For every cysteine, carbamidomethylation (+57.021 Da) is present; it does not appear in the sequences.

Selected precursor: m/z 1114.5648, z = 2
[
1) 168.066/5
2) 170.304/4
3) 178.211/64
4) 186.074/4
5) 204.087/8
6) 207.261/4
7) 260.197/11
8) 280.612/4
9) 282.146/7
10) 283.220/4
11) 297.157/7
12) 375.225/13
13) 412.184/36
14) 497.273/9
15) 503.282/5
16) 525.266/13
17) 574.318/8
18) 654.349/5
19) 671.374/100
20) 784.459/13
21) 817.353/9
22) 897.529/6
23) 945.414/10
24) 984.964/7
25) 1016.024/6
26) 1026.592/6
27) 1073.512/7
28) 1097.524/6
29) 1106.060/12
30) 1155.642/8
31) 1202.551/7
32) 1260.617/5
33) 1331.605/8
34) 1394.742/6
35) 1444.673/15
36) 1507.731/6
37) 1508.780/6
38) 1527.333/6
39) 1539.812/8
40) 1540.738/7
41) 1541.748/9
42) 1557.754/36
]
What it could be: {"PTTTCQQQKEELLPAQDIK": "firm"}
PTMs: only the fixed ones
Formula: C94H158N26O34S
Mass error: -0.2 ppm
Share of listed intensity explained: 73%
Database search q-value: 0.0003
Observed mass: 2227.115 Da
Fragment assignments:
260.197: y2+
282.146: b3-H2O+
297.157: int PAQ
375.225: y3+
412.184: int PAQD
503.282: y4+
525.266: int PAQDI
574.318: y5+
654.349: y6-NH3+
671.374: y6+
784.459: y7+
817.353: b7+
897.529: y8+
945.414: b8+
984.964: b17++
1026.592: y9+
1073.512: b9+
1106.060: precursor-NH3++
1155.642: y10+
1202.551: b10+
1331.605: b11+
1394.742: y12-NH3+
1444.673: b12+
1539.812: y13+
1540.738: b13-NH3+
1541.748: b13-NH3+ M+1
1557.754: b13+

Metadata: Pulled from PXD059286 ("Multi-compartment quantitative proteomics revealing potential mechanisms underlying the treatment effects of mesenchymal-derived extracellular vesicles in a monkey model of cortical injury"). Species of origin: Macaca mulatta. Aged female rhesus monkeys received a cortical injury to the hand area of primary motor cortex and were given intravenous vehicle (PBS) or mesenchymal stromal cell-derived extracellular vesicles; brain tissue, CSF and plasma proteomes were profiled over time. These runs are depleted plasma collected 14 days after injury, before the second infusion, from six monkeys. Sample conditions: material: depleted plasma; health: cortical injury of primary motor cortex; time: 14 days after injury (before second infusion). The digesting enzyme was trypsin. Instrument: Orbitrap Fusion Lumos (fragmentation by HCD).